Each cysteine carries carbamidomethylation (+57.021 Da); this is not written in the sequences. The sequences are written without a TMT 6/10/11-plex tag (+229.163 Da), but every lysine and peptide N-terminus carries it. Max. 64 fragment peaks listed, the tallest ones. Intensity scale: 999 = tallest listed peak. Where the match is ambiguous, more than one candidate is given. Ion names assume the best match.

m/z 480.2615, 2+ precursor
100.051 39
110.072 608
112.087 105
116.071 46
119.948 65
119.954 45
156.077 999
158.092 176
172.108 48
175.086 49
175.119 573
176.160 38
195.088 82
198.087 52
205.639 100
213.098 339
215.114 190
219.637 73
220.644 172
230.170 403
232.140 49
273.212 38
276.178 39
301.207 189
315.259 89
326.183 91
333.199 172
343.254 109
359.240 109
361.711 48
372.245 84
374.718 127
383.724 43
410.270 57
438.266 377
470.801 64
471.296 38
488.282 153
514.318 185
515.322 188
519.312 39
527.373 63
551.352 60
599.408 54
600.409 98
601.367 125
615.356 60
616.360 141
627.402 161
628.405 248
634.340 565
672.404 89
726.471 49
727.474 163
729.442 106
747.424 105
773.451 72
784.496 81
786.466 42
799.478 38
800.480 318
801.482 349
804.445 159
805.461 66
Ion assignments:
* 156.077 = y1 +H
* 213.098 = y2 +G
* 326.183 = y3 +L
* 301.207 = b1 +A
* 372.245 = b2 +A
* 519.312 = b3 +F
* 634.340 = b4 +D
* 747.424 = b5 +L
* 804.445 = b6 +G
* 195.088 = y2-H2O
* 273.212 = a1
* 110.072 = immonium H
* 230.170 = tag ion
Interpretation: AAFDLGH, probability 98%
Mods: only the fixed ones
Molecular formula: C41[13C]4H67N10[15N]O12
Theoretical neutral mass: 958.5075 Da
Explained intensity: 38%
Protein: Cysteine hydrolase (DQK91_21775, A0A6P1Z9Q9)
Position in protein: 129-135
Protein's organism: Oceanidesulfovibrio marinus
Residues whose order the peaks leave open: none

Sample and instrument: The origin of the sample is Oceanidesulfovibrio marinus. Recorded for this sample: run type: fraction series; strain: CS1; material: cells. The proteins underwent trypsin digestion. Fragmentation was carried out by HCD, with Q Exactive Plus as the instrument.